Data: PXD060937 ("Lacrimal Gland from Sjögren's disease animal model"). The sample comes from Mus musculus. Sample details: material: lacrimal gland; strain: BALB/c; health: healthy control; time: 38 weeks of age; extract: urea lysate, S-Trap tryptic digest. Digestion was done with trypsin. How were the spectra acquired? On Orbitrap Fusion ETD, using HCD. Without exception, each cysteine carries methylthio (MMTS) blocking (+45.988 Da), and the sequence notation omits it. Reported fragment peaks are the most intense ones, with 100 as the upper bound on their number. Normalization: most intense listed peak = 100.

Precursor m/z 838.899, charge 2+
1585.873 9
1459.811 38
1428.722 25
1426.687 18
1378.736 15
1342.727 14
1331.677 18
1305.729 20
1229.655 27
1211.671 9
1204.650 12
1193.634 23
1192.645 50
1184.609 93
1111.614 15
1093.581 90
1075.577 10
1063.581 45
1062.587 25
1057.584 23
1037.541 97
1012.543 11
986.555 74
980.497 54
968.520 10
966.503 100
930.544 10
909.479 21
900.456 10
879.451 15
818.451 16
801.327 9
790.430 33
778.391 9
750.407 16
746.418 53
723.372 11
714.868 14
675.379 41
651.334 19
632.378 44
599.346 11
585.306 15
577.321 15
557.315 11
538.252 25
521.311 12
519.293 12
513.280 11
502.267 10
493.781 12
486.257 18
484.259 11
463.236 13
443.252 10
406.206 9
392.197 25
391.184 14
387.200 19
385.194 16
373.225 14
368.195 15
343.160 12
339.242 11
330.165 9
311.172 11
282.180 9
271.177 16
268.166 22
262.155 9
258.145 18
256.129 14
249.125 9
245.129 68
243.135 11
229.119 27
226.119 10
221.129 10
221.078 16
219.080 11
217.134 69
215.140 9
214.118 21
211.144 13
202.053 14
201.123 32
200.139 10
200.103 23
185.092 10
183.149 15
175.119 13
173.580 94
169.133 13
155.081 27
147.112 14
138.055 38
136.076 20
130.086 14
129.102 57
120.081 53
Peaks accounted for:
175.12,y1
406.21,y4
519.29,y5
675.38,y7
746.42,y8
909.48,y9
966.50,y10
1037.54,y11
1184.61,y12
1331.68,y13
1428.72,y14
714.87,y14 2+
502.27,y5-NH3
221.08,a2
258.15,internal ISG
392.20,internal PFF
463.24,internal PFFA
120.08,imm F
136.08,imm Y
Best hit: CVPFFAGYAGVISGSR - almost certain, 99%
PTMs: only the fixed ones
Calculated monoisotopic mass: 1675.7851 Da
Matched intensity: 27%
From protein: Secretoglobin family 2B member 24 (Scgb2b24, Q7M747)
Protein positions: 24-39
Organism: Mus musculus
Observed mass: 1675.783 Da
Order not shown by the fragments: C1-V2, G10-V11, S13-S15